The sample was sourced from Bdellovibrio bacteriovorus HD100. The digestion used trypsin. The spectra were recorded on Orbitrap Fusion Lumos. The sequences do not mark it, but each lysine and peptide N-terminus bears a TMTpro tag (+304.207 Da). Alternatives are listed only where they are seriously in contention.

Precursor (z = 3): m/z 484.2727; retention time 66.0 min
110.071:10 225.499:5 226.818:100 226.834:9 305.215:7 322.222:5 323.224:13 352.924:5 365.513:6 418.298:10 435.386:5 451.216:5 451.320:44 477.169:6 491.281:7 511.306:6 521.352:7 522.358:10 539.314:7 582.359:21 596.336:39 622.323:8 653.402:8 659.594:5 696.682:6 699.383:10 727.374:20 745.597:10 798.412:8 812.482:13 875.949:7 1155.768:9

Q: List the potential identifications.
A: SFGMAAMK (prob. 99%)

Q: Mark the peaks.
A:
305.215: tag ion
451.320: y1
539.314: b2
582.359: y2
596.336: b3
653.402: y3
699.383: a4
727.374: b4
798.412: b5